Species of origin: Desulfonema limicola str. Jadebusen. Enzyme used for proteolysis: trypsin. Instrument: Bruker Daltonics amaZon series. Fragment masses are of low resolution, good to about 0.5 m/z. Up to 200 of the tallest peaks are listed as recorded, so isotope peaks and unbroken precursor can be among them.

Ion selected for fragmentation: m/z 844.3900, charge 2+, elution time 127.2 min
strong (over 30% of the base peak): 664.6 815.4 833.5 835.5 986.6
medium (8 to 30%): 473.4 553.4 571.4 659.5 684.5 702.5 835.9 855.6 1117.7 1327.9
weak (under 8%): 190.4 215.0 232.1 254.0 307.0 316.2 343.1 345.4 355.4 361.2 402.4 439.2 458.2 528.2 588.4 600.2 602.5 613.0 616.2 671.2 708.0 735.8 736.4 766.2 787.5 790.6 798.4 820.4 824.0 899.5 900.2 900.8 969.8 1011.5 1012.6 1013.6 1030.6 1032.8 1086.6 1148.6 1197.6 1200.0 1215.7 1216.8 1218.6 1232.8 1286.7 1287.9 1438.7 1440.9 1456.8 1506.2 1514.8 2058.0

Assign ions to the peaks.
232.1  y2 +GR
345.4  y3 +L
402.4  y4 +G
473.4  y5 +A
602.5  y6 +E
659.5  y7 +G
855.6  y9 +PV
986.6  y10 +M
1117.7  y11 +M
616.2  y12²⁺ +I
1327.9  y13 +P
664.6  y13²⁺
708.0  y14²⁺ +S
736.4  y15²⁺ +G
361.2  b4
458.2  b5 +P
571.4  b6 +I
702.5  b7 +M
833.5  b8 +M
1086.6  b11 +PVG
1215.7  b12 +E
1286.7  b13 +A
1456.8  b15 +GL
553.4  b6-H2O
684.5  b7-H2O
815.4  b8-H2O
835.5  parent-H2O²⁺
1287.9  b13 isotope

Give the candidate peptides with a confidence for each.
DTGSPIMMPVGEAGLGR
Assignment confidence: very high

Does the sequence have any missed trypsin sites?
No site was missed.

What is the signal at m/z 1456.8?
m/z 1456.8 is labelled b15, which refers to the first 15 residues (DTGSPIMMPVGEAGL), charge 1+.

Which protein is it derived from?
ATP synthase subunit beta (atpD, A0A975B4D3), residues 78 to 94.